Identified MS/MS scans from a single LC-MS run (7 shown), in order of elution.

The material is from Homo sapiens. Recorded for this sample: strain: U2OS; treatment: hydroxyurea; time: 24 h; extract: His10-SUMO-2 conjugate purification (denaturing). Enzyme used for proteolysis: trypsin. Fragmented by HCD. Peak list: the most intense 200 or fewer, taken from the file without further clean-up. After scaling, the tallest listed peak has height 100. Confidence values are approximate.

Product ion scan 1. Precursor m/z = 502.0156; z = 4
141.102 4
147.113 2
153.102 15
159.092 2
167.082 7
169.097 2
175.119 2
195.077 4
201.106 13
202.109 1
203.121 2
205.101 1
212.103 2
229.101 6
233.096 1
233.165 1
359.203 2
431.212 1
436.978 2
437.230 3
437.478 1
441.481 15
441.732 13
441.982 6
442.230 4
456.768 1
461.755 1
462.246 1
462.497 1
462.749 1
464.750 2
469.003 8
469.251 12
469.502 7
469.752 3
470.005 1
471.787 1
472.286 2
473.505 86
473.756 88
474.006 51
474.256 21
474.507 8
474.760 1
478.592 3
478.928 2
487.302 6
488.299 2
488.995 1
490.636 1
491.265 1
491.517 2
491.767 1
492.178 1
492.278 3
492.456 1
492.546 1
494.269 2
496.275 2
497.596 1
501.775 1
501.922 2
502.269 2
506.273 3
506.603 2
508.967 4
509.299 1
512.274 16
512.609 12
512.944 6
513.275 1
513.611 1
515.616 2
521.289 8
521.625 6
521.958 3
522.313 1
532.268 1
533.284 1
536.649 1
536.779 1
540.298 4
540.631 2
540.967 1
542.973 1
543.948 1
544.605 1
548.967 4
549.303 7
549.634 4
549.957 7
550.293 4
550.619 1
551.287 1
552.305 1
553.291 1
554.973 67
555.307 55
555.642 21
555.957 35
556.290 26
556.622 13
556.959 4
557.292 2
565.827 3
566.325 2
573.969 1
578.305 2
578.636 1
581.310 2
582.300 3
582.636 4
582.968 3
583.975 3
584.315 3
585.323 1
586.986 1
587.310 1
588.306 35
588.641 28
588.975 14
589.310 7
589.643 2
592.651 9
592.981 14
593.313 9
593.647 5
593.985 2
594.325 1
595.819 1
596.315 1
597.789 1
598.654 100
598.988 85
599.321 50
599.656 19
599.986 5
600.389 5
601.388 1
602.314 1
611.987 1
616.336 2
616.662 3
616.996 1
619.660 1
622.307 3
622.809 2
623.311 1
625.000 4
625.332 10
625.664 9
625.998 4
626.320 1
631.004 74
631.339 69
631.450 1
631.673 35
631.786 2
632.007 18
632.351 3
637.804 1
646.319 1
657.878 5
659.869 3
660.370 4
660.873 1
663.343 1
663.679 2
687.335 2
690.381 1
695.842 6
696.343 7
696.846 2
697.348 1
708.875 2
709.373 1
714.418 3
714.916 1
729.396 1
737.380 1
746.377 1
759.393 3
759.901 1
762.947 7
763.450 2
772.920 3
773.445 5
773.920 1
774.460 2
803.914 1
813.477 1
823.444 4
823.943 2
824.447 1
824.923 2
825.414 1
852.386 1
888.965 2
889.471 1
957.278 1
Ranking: {"(carb)-APMTSRSTSTWRIPSRK": "99%"}
Modifications: carbamylation on the N-terminus | Share of listed intensity explained: 60% | Source protein: Nuclear autoantigen Sp-100 (SP100, P23497) | Order not shown by the fragments: S7-T8, W11-R12, P14-R16
Assignments:
y15+++	598.654
y16++++ M+1	473.756
y16++++	473.505
y15+++ M+1	598.988
y16+++	631.004
y16+++ M+1	631.339
y14+++	554.973
y14+++ M+1	555.307
y16++++ M+2	474.006
y15+++ M+2	599.321
y16+++ M+2	631.673
y14+++ M+2	555.642
y16++++ M+3	474.256
y15+++ M+3	599.656
y16+++ M+3	632.007
y13+++	521.289
y4	487.302
y13+++ M+1	521.625
y5	600.389
y11++ M+1	660.370
y14-NH3++	823.444
y11++	659.869
y13-NH3++	772.920
y9++	565.827
y13+++ M+2	521.958
y12+++	492.278
y14-NH3++ M+1	823.943
y9++ M+1	566.325
W immonium	159.092
b2	212.103
b6	687.335
y15-NH3++	888.965
y1	147.113
y7++	471.787
y14-NH3++ M+2	824.447
y15-NH3++ M+1	889.471
y11++ M+2	660.873
y5 M+1	601.388
y8++	522.313
y12-NH3++	729.396

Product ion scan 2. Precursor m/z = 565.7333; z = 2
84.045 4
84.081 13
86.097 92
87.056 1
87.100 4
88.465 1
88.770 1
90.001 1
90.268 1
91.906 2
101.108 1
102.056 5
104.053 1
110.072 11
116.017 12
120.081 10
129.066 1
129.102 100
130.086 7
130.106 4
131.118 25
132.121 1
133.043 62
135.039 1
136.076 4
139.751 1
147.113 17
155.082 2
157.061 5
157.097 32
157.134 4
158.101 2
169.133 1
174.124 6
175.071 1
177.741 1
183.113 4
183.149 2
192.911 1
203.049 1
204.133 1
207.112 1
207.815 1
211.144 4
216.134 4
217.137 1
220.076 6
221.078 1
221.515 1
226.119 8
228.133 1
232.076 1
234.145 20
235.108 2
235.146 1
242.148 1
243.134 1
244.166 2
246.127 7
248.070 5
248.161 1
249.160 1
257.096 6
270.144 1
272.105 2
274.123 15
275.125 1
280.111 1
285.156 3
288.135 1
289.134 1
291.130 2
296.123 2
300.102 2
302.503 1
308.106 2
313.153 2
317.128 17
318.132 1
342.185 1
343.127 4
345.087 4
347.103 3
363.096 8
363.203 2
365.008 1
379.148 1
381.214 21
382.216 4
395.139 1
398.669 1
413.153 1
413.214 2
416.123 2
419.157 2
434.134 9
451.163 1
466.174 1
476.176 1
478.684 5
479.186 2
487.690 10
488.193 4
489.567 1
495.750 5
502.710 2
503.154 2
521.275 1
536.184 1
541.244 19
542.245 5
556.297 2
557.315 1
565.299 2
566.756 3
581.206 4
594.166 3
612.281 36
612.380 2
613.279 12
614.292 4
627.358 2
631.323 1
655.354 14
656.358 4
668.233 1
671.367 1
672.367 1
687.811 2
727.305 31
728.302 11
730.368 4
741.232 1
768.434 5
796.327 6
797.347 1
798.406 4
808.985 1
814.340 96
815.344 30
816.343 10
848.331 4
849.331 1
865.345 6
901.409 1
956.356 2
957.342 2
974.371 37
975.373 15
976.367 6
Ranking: {"(carb)-LC(cam)SDAC(cam)FSK": "99%"}
Modifications: carbamylation on the N-terminus, carbamidomethylation on C2 and carbamidomethylation on C6 | Share of listed intensity explained: 74% | Order not shown by the fragments: none
Assignments:
a1	129.102
y7	814.340
L/I immonium	86.097
C(cam) immonium	133.043
y8	974.371
y5	612.281
b1	157.097
y6	727.305
y7 M+1	815.344
y3	381.214
y2	234.145
y4	541.244
b2	317.128
y1	147.113
y8 M+1	975.373
K-NH3 immonium	84.081
y5 M+1	613.279
y6 M+1	728.302
y8++	487.690
y7 M+2	816.343
F immonium	120.081
internal C(cam)SDA	434.134
internal C(cam)SD	363.096
y1-NH3	130.086
y7-H2O	796.327
internal C(cam)S-CO	220.076
internal C(cam)S	248.070
y8-H2O++	478.684
y4 M+1	542.245
L/I immonium M+1	87.100
y8++ M+1	488.193
y3 M+1	382.216
a1 M+1	130.106
internal C(cam)SD-H2O	345.087
y2-H2O	216.134
internal DAC(cam)	347.103
internal FS	235.108
y8-H2O	956.356
y8-H2O++ M+1	479.186
y3-H2O	363.203
y8-NH3	957.342
internal C(cam)F	308.106
b1 M+1	158.101
y7-H2O++	398.669
internal C(cam)F-CO	280.111
internal C(cam)FS	395.139
a2	289.134
internal FS-CO	207.112
internal AC(cam)	232.076
internal AC(cam)FS	466.174
y2 M+1	235.146
b2 M+1	318.132
K immonium	101.108
internal C(cam)S-CO M+1	221.078

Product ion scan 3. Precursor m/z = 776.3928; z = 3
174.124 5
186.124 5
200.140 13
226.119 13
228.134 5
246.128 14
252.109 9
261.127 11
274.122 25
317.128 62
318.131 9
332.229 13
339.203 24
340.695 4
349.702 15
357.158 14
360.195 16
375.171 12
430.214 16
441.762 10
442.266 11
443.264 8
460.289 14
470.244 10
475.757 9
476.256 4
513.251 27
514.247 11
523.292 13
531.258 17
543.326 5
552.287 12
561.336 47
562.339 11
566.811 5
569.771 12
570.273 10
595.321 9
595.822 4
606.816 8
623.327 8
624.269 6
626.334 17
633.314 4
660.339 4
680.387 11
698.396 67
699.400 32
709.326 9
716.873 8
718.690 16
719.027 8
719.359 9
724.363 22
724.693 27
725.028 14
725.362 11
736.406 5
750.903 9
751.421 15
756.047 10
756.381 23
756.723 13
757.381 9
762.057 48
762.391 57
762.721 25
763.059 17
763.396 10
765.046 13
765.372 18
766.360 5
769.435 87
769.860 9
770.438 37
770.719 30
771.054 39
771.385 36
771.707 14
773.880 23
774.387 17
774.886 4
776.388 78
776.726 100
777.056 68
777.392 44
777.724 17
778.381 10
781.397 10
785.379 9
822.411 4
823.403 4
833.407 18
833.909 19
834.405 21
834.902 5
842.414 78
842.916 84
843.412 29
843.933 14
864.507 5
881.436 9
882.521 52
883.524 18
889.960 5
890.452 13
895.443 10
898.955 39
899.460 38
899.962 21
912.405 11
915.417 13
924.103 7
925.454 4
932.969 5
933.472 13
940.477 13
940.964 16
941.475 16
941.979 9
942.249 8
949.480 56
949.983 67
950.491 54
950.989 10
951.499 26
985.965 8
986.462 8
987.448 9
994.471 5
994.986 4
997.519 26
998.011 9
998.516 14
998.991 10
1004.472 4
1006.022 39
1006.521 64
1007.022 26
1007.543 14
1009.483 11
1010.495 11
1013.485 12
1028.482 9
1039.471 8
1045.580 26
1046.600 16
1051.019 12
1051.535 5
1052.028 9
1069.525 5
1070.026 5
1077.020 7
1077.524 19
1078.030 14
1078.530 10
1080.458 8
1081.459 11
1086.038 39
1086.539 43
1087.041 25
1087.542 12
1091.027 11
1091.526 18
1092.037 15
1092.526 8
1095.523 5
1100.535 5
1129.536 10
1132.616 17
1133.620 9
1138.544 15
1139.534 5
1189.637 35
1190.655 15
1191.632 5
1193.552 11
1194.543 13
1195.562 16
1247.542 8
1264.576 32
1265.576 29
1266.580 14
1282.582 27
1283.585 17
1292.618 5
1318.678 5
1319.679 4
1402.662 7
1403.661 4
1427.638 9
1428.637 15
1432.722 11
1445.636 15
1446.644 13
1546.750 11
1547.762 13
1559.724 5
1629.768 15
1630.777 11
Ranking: {"(carb)-LC(cam)LTLHNNEGSYLAHTQGKK": "99%"}
Modifications: carbamylation on the N-terminus and carbamidomethylation on C2 | Share of listed intensity explained: 73% | Source protein: Splicing factor 3A subunit 2 (SF3A2, Q15428) | Order not shown by the fragments: G18-K19
Assignments:
precursor+++ M+1	776.726
y7	769.435
y15++ M+1	842.916
y15++	842.414
precursor+++	776.388
precursor+++ M+2	777.056
y6	698.396
y17++ M+1	949.983
y18++ M+1	1006.521
b2	317.128
y17++	949.480
y17++ M+2	950.491
y8	882.521
y5	561.336
precursor+++ M+3	777.392
y19++ M+1	1086.539
y19++	1086.038
y16++	898.955
y18++	1006.022
precursor-NH3+++ M+1	771.054
y16++ M+1	899.460
y7 M+1	770.438
precursor-NH3+++ M+2	771.385
y11	1189.637
y6 M+1	699.400
b11-H2O	1264.576
precursor-NH3+++	770.719
b11-H2O M+1	1265.576
y15++ M+2	843.412
y19+++ M+1	724.693
b4-H2O	513.251
b11	1282.582
y18++ M+2	1007.022
y9	1045.580
y18-NH3++	997.519
y19++ M+2	1087.041
internal C(cam)L	274.122
y14++	773.880
y19+++	724.363
y15-H2O++ M+2	834.405
y16++ M+2	899.962
y15-H2O++ M+1	833.909
y19-NH3++	1077.524
y8 M+1	883.524
b19++ M+1	1091.526
y15-H2O++	833.407
b4	531.258
y14++ M+1	774.387
b5-H2O	626.334
b11 M+1	1283.585
y10	1132.616
b3	430.214
y17-NH3++	940.964
b10	1195.562
b9	1138.544
b14	1629.768
y7-H2O	751.421
y6++	349.702
b12	1445.636
b12-NH3	1428.637
internal C(cam)LT-H2O	357.158
y19+++ M+2	725.028
internal C(cam)L-CO	246.128
y4	460.289
y19-NH3++ M+1	1078.030
b11-H2O M+2	1266.580
y3	332.229
y9++	523.292
y14 M+1	1547.762
b12 M+1	1446.644
y16-NH3++	890.452
y17-H2O++	940.477
y19++ M+3	1087.542
internal C(cam)LT	375.171
b9++	569.771
b19++	1091.027
y5 M+1	562.339
b8 M+1	1010.495
y6-H2O	680.387
y19+++ M+3	725.362
y14	1546.750
b14 M+1	1630.777
y13	1432.722
y8++ M+1	442.266
b8	1009.483
y8++	441.762
y19-NH3++ M+2	1078.530
b6	781.397
b9++ M+1	570.273
y17++ M+3	950.989
b7	895.443
b12-H2O	1427.638
y10 M+1	1133.620
internal HN	252.109
b2 M+1	318.131
y11++	595.321
y4-NH3	443.264
y13++	716.873
y19-H2O++	1077.020
y15-H2O++ M+3	834.902
y10++	566.811
internal GK	186.124
y12	1318.678
y16-H2O++	889.960
y8-H2O	864.507
y5-H2O	543.326
y11++ M+1	595.822
y12 M+1	1319.679
y6-H2O++	340.695
y14++ M+2	774.886

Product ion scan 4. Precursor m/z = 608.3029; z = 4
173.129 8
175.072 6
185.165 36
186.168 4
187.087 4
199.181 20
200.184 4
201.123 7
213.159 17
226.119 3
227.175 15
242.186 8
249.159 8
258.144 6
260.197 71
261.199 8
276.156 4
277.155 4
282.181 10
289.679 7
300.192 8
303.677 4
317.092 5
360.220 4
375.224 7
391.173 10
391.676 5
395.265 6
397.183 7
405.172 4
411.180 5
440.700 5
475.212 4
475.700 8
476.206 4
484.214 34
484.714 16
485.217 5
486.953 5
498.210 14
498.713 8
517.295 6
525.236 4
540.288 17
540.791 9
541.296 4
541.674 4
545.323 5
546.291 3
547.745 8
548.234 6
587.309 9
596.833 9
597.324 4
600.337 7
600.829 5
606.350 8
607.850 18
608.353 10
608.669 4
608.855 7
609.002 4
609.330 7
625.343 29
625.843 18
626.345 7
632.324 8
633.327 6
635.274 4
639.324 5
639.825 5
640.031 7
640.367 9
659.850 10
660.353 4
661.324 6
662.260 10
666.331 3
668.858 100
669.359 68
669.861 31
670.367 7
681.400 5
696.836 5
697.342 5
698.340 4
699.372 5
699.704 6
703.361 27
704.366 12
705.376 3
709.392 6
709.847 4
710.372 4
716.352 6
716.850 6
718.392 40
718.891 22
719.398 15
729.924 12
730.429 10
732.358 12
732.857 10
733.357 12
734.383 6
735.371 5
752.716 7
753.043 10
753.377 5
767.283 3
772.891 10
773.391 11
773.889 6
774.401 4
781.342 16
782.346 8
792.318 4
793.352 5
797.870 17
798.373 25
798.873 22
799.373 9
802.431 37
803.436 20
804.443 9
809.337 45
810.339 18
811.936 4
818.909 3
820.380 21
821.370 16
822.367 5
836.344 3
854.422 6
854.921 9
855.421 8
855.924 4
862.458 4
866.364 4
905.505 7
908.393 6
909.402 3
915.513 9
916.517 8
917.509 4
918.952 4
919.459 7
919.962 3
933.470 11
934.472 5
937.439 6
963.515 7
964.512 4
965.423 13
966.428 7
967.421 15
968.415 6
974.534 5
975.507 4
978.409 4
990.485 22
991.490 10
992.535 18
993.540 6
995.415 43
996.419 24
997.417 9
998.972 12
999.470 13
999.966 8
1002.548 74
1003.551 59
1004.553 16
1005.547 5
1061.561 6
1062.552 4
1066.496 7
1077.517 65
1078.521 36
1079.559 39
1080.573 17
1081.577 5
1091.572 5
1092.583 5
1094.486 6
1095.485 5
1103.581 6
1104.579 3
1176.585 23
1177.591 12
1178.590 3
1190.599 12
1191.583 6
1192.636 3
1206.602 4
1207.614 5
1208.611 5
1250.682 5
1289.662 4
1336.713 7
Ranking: {"SSC(cam)GRNFWVSGLSSTTRATDLK": "99%"}
Modifications: carbamidomethylation on C3 | Share of listed intensity explained: 41% | Source protein: Scaffold attachment factor B1 (SAFB, Q15424) | Order not shown by the fragments: G4-R5, T15-T19, L21-K22
Assignments:
y13++	668.858
y2	260.197
y13++ M+1	669.359
b7	809.337
b8	995.415
y14++	718.392
y10	1079.559
y15-H2O++	802.431
y13++ M+2	669.861
y12++	625.343
b8 M+1	996.419
y14++ M+1	718.891
y12++ M+1	625.843
b7 M+1	810.339
y9	992.535
y10++	540.288
a7	781.342
y14++ M+2	719.398
a8	967.421
b8++	498.210
y17-NH3++	933.470
b6	662.260
y13-H2O++	659.850
y10++ M+1	540.791
y11++	596.833
b8 M+2	997.417
y2-H2O	242.186
y2 M+1	261.199
b8++ M+1	498.713
a7 M+1	782.346
b9++	547.745
internal LS-CO	173.129
internal LS	201.123
y13++ M+3	670.367
y8	905.505
a9	1066.496
y13	1336.713
y3	375.224
y20+++	752.716
y12++ M+2	626.345
y9 M+1	993.540
b2	175.072
y14-H2O++	709.392
internal SGL	258.144
b9	1094.486
b5	548.234
y10-H2O	1061.561
y19+++ M+1	699.704
b9 M+1	1095.485
y9-H2O	974.534
y19+++	699.372
b3-H2O	317.092
y13-H2O++ M+1	660.353
y10++ M+2	541.296
y9-NH3	975.507
b7-NH3	792.318
b7++	405.172
y11	1192.636

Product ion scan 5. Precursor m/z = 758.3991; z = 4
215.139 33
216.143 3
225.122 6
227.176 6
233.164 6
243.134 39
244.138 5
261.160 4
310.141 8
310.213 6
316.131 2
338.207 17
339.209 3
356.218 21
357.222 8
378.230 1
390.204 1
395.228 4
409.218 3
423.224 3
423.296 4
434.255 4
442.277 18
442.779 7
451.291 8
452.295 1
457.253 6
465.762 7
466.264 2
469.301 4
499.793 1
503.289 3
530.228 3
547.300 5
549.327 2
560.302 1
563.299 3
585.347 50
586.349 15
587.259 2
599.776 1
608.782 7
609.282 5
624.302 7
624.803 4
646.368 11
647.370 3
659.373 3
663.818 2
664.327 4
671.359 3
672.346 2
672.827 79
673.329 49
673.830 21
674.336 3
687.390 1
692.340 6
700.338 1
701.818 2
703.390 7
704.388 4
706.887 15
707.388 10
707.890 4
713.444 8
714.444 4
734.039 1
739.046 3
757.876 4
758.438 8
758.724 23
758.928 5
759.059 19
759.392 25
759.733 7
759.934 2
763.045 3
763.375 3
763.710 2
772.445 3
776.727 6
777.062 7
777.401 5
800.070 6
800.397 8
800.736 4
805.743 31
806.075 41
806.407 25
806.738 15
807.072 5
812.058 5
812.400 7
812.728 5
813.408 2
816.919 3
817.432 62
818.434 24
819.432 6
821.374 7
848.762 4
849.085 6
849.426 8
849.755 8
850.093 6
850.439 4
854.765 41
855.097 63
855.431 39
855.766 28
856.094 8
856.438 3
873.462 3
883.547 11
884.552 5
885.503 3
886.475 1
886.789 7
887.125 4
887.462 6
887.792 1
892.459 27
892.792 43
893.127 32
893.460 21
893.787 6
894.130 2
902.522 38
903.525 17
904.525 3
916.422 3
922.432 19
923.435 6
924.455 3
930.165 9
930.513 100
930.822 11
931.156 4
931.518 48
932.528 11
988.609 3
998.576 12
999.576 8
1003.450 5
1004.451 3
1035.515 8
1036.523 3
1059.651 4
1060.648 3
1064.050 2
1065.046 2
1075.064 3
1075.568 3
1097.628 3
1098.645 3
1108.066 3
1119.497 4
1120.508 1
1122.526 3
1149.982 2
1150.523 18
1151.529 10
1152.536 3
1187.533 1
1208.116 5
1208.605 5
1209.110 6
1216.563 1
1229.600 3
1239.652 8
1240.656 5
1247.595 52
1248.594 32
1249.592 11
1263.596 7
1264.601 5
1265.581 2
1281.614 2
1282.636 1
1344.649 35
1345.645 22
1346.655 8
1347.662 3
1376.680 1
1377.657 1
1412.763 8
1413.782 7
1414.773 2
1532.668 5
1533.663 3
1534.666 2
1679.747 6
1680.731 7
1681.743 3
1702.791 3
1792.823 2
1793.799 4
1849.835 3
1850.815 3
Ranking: {"ELILFSNSDNERSIPSMVDGLKPGQRK": "99%"}
Modifications: none | Share of listed intensity explained: 44% | Source protein: DNA topoisomerase 2-alpha (TOP2A, P11388) | Order not shown by the fragments: E1-L2, N10-I14, P15-M17, G20-L21, P23-K27
Assignments:
y23+++ M+1	855.097
b7	817.432
y5	585.347
y24+++ M+1	892.792
y22+++ M+1	806.075
y23+++	854.765
y23+++ M+2	855.431
b2	243.134
a2	215.139
y24+++ M+2	893.127
y22+++	805.743
y23+++ M+3	855.766
y24+++	892.459
y22+++ M+2	806.407
b7 M+1	818.434
b3	356.218
y24+++ M+3	893.460
y8++	442.277
b3-H2O	338.207
y13++	706.887
y22+++ M+3	806.738
y5 M+1	586.349
y9	998.576
y8	883.547
y13++ M+1	707.388
y25+++	930.165
b4-H2O	451.291
y6	713.444
y13	1412.763
internal RSI	357.222
y9 M+1	999.576
y21+++ M+1	777.062
y8++ M+1	442.779
b6	703.390
b7 M+2	819.432
internal LI	227.176
internal LF-CO	233.164
y21+++	776.727
b2-H2O	225.122
internal RS	244.138
y21+++ M+2	777.401
y22++	1208.116
y8 M+1	884.552
b4	469.301
y13++ M+2	707.890
y6 M+1	714.444
b6 M+1	704.388
internal LF	261.160
internal PSMVD	530.228
a2 M+1	216.143
y10	1097.628
b3-H2O M+1	339.209
y18+++	671.359
y10++	549.327
y19++	1064.050
internal PSM	316.131
y9++	499.793
b4-H2O M+1	452.295
b8-H2O	886.475

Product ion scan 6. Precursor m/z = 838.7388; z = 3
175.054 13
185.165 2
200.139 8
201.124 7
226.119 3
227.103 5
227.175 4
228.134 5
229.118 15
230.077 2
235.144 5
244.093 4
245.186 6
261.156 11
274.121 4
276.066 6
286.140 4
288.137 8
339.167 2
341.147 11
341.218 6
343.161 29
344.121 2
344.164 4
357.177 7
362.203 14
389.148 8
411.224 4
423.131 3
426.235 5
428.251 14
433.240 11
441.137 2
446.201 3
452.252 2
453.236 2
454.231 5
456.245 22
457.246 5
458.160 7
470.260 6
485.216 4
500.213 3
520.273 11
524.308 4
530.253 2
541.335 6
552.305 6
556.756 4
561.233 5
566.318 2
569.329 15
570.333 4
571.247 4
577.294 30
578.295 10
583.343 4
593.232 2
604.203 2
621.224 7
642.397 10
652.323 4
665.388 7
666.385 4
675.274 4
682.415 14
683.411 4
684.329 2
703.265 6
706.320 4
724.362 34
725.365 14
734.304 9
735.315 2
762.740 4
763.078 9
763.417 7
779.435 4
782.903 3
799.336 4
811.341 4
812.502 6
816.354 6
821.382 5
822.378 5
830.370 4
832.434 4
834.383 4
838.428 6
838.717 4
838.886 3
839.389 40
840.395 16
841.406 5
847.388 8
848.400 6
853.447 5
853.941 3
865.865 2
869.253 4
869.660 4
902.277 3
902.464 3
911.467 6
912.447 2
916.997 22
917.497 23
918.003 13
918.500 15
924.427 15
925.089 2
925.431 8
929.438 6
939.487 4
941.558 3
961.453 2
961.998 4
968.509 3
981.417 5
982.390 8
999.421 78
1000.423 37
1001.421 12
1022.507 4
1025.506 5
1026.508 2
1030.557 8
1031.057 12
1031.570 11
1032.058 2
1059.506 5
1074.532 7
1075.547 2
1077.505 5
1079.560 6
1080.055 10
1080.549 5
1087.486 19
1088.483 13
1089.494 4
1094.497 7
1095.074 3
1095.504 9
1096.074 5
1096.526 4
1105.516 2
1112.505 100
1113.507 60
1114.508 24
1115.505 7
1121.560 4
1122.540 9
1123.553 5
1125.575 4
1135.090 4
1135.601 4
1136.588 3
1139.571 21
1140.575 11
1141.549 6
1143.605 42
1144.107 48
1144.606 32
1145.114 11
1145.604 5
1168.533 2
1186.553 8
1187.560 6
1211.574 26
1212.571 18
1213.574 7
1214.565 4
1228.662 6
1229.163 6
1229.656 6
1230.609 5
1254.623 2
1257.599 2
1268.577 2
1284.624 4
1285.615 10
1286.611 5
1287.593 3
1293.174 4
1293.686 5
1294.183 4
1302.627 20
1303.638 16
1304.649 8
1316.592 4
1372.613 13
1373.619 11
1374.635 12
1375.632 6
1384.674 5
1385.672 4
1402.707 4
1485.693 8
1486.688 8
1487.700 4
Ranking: {"VENILLNDGGNYVLC(cam)DFGSATNK with an M+1 precursor": "90%"}
Modifications: carbamidomethylation on C15 | Share of listed intensity explained: 51% | Source protein: BMP-2-inducible protein kinase (BMP2K, Q9NSY1) | Order not shown by the fragments: V1-E2, N7-G9, G10-N11, C15-D16, N22-K23
Assignments:
y10	1112.505
y9	999.421
y10 M+1	1113.507
y9 M+1	1000.423
y7	724.362
y6	577.294
b3	343.161
y11	1211.574
y10 M+2	1114.508
b4	456.245
b11	1139.571
b12	1302.627
y11 M+1	1212.571
b12 M+1	1303.638
b5	569.329
b2	229.118
a4	428.251
y7 M+1	725.365
y3	362.203
b6	682.415
y9 M+2	1001.421
y12	1374.635
y2	261.156
y5	520.273
y4	433.240
b11 M+1	1140.575
y6 M+1	578.295
b12-NH3	1285.615
y10-H2O M+1	1095.504
b11-NH3	1122.540
internal LC(cam)D	389.148
internal NI-CO	200.139
y9-NH3	982.390
b12 M+2	1304.649
internal ENI	357.177
y10-H2O	1094.497
a2	201.124
b6-NH3	665.388
y11 M+2	1213.574
y10 M+3	1115.505
internal ENIL	470.260
internal C(cam)D	276.066
b5-NH3	552.305
internal NIL	341.218
a5	541.335
y12 M+1	1375.632
internal NI	228.134
b12-NH3 M+1	1286.611
b13-NH3	1384.674
y8-H2O	821.382
b11-NH3 M+1	1123.553
y20-NH3++	1077.505
y8-H2O M+1	822.378
y9-H2O	981.417
b4 M+1	457.246
b3 M+1	344.164
internal EN	244.093
b5 M+1	570.333
internal IL	227.175
b13-NH3 M+1	1385.672
b12-H2O	1284.624
y10++	556.756
b11-H2O	1121.560
internal LC(cam)	274.121
b7-NH3	779.435
y9++	500.213
internal C(cam)DF	423.131
b9	968.509
internal ND	230.077
internal NDGG	344.121
internal ENI-H2O	339.167

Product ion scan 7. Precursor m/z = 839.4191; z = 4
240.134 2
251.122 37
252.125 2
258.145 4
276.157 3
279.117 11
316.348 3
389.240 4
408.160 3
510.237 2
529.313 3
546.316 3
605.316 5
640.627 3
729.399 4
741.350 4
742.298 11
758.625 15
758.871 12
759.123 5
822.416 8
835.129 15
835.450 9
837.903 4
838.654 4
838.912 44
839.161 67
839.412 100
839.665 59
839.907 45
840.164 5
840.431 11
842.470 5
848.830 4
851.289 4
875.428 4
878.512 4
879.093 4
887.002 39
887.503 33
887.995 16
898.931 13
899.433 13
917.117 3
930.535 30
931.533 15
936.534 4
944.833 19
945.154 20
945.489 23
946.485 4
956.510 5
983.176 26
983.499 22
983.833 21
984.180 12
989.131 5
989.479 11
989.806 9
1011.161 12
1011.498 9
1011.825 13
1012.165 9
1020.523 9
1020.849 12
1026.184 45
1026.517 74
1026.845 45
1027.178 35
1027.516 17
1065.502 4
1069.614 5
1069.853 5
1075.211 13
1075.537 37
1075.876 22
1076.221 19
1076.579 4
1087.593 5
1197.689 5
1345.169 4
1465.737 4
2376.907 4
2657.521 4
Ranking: {"MFEDSQDSC(cam)RNLVPVQRVVYNVLSELEK": "90%"}
Modifications: carbamidomethylation on C9 | Share of listed intensity explained: 39% | Source protein: Nuclear autoantigen Sp-100 (SP100, P23497) | Order not shown by the fragments: S5-L12, P14-L23, S24-E25, E27-K28
Assignments:
y26+++ M+1	1026.517
y26+++ M+2	1026.845
y26+++	1026.184
y15++	887.002
y27+++ M+1	1075.537
a2	251.122
y26+++ M+3	1027.178
y15++ M+1	887.503
y25+++	983.176
y27+++ M+2	1075.876
y24+++	944.833
y27+++	1075.211
b12++	742.298
b2	279.117
b25+++	989.479
b25+++ M+1	989.806
y5	605.316
y2-H2O	258.145
y25-NH3++	1465.737
y16++	936.534
y3	389.240
y2	276.157
b3	408.160
a2 M+1	252.125